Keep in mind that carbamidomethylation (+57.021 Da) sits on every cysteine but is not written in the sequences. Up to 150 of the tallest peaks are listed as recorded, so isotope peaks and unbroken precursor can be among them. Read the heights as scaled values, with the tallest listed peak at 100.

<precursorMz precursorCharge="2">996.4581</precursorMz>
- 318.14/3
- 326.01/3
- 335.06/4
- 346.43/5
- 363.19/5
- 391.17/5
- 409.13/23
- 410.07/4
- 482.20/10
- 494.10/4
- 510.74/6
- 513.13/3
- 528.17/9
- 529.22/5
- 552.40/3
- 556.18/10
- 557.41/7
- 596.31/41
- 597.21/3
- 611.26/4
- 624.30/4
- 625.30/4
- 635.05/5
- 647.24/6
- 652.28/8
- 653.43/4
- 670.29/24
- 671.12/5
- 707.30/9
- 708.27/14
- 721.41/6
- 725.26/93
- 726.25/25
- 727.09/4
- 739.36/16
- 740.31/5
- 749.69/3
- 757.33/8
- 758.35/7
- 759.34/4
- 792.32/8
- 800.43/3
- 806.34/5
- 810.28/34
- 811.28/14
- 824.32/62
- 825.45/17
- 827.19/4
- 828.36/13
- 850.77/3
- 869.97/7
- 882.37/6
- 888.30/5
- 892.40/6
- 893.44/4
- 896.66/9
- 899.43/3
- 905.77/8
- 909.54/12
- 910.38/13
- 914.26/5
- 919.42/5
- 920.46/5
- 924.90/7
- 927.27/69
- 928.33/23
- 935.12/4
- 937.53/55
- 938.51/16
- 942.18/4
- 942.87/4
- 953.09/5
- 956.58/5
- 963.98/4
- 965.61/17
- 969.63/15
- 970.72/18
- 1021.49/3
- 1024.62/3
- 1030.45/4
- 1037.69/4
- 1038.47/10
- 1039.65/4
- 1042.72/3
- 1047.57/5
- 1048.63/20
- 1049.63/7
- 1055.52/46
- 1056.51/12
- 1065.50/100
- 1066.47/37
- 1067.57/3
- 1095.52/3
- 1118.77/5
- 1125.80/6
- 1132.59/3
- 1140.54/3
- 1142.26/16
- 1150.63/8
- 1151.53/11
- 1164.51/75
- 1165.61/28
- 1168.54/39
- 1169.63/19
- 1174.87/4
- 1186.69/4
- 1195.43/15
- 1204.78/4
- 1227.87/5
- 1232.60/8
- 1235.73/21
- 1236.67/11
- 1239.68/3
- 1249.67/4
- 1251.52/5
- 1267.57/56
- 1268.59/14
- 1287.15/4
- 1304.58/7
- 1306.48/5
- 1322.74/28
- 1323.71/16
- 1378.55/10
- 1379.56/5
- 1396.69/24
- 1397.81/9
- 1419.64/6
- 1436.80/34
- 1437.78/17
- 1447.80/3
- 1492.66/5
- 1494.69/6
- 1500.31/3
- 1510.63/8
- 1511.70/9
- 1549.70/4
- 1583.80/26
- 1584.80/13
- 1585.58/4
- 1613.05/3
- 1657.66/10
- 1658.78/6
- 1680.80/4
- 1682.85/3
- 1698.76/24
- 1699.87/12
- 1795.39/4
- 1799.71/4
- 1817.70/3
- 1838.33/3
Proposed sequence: (+27.99)-HQDFNSAVQLVENFCR
Confidence: 0.85
Runners-up: something else - 0.15
Formula: C85H126N26O28S | Mass error: +3.1 ppm | Matched intensity: 76% | Bond coverage: 14 of 15 | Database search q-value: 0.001 | Source protein: Prothrombin (F2, P00734) | Location: 248-263 | Taxon: Homo sapiens | Neutral mass: 1990.902 Da
Peak labels: {"318.14": "y(2)-NH3", "335.06": "y(2)", "391.17": "b(3)-H2O", "409.13": "b(3)", "410.07": "b(3)+i", "482.20": "y(3)", "528.17": "a(4) or b(9)(2+)", "556.18": "b(4)", "596.31": "y(4)", "597.21": "y(4)+i", "652.28": "b(5)-H2O", "670.29": "b(5)", "671.12": "b(5)+i", "707.30": "y(5)-H2O", "708.27": "y(5)-NH3", "725.26": "y(5)", "726.25": "y(5)+i", "739.36": "b(6)-H2O", "757.33": "b(6)", "800.43": "a(7)", "806.34": "y(6)-H2O", "810.28": "b(7)-H2O", "824.32": "y(6)", "825.45": "y(6)+i", "828.36": "b(7)", "909.54": "b(8)-H2O or b(15)(2+)", "910.38": "b(8)-NH3", "919.42": "y(7)-H2O", "927.27": "b(8)", "928.33": "b(8)+i", "937.53": "y(7)", "938.51": "y(7)+i", "1038.47": "b(9)-NH3", "1039.65": "b(9)-NH3+i", "1047.57": "y(8)-H2O", "1055.52": "b(9)", "1056.51": "b(9)+i", "1065.50": "y(8)", "1066.47": "y(8)+i", "1150.63": "b(10)-H2O", "1151.53": "b(10)-NH3", "1164.51": "y(9)", "1165.61": "y(9)+i", "1168.54": "b(10)", "1169.63": "b(10)+i", "1235.73": "y(10)", "1236.67": "y(10)+i", "1249.67": "b(11)-H2O", "1267.57": "b(11)", "1268.59": "b(11)+i", "1304.58": "y(11)-H2O", "1322.74": "y(11)", "1323.71": "y(11)+i", "1378.55": "b(12)-H2O", "1396.69": "b(12)", "1397.81": "b(12)+i", "1419.64": "y(12)-NH3", "1436.80": "y(12)", "1437.78": "y(12)+i", "1492.66": "b(13)-H2O", "1510.63": "b(13)", "1511.70": "b(13)+i", "1583.80": "y(13)", "1584.80": "y(13)+i", "1657.66": "b(14)", "1658.78": "b(14)+i", "1680.80": "y(14)-H2O", "1698.76": "y(14)", "1699.87": "y(14)+i", "1799.71": "b(15)-H2O", "1817.70": "b(15)"}

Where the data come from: The biological source of the sample is Homo sapiens. Plasma immunodepleted of 14 abundant proteins (MARS-14), acetone precipitated, S-Trap trypsin digestion; nanoLC (125 min gradient, C18) on Orbitrap Elite, label-free quantification with MaxQuant. The sample: material: blood plasma, immunodepleted of 14 abundant proteins. Proteins were subjected to digestion with trypsin. Spectra were recorded on LTQ Orbitrap Elite using CID fragmentation. Low-resolution MS/MS; allow 0.5 m/z on fragment masses.